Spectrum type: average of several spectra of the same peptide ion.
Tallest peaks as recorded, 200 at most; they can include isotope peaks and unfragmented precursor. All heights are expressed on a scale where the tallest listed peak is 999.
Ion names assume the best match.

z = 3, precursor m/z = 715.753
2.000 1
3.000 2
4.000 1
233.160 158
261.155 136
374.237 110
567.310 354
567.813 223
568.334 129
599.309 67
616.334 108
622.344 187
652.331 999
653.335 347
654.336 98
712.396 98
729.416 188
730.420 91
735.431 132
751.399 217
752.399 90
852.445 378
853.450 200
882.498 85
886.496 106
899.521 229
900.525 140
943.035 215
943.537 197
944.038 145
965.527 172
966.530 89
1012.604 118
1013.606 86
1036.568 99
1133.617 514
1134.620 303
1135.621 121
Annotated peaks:
y6	652.331
y7	751.399
y8	852.445
y9	965.527
y10	1036.568
y11	1133.617
y11 2+	567.310
y18 2+	886.496
y19 2+	943.035
b2	261.155
b3	374.237
b6	616.334
b7	729.416
b9	899.521
b10	1012.604
b6-NH3	599.309
b7-NH3	712.396
b9-NH3	882.498
a2	233.160
y11 2+ iso1	567.813
y6 iso1	653.335
y6 iso2	654.336
b7 iso1	730.420
y7 iso1	752.399
y8 iso1	853.450
b9 iso1	900.525
y19 2+ iso1	943.537
y19 2+ iso2	944.038
y9 iso1	966.530
b10 iso1	1013.606
y11 iso1	1134.620
y11 iso2	1135.621
Top candidate: FIIAGNLLGLPAITVPVGHDK 99%
Matched intensity: 94%; Bond coverage: 11 of 20

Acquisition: The sample originates from Zea mays. Fragmentation was carried out by CID.